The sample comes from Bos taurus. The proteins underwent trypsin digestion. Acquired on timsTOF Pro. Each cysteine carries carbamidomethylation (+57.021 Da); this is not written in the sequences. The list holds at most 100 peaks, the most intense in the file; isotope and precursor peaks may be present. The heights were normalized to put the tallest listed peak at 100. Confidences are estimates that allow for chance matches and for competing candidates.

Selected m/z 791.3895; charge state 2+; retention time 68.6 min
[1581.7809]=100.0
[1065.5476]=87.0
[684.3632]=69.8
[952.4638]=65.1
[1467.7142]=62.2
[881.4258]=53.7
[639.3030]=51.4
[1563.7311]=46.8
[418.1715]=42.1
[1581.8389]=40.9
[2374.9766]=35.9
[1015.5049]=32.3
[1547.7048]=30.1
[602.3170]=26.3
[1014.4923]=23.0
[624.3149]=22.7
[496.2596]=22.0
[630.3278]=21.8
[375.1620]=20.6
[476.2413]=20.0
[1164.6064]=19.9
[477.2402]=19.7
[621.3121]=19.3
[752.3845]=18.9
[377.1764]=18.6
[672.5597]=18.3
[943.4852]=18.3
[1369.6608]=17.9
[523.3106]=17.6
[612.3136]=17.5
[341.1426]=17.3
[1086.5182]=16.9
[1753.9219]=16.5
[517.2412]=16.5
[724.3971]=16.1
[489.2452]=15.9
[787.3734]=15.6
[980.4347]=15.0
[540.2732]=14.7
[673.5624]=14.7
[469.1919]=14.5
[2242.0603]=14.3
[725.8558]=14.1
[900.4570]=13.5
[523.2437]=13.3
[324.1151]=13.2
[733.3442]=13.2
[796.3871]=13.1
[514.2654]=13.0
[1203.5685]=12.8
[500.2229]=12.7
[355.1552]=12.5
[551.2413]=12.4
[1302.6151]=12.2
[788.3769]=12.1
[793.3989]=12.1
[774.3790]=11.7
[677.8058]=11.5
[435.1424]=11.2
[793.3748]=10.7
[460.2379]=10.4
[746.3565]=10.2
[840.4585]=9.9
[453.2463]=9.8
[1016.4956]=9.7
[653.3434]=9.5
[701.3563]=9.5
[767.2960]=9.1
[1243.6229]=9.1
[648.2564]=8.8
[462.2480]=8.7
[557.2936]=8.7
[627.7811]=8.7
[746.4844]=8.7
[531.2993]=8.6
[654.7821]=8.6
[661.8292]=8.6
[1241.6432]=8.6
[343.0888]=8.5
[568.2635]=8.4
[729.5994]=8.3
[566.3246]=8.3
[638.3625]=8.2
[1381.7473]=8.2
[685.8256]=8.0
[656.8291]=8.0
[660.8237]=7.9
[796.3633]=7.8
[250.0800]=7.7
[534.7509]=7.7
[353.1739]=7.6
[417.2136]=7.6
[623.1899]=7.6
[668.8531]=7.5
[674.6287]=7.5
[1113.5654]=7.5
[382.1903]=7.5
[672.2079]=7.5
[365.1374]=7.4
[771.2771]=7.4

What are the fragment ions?
1581.7809 precursor+, 1065.5476 y9+, 952.4638 y8+, 881.4258 y7+, 639.3030 y5+, 418.1715 b5+, 630.3278 b7+, 476.2413 y4+, 1164.6064 y10+, 752.3845 y6+, 377.1764 y3+, 943.4852 b10+, 612.3136 b7-H2O+, 517.2412 b6+, 489.2452 a6+, 701.3563 b8+, 566.3246 b7-CH4SO+, 417.2136 internal GM[+15.9949]VL

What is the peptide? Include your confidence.
AAAGM[+15.9949]VLAELYVSDR (0.90)

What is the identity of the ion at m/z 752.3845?
The m/z 752.3845 peak is y6+, meaning the last 6 residues (LYVSDR), charge 1+.

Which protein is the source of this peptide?
Asparagine--tRNA ligase, cytoplasmic (NARS, Q2KJG3), residues 8 to 22.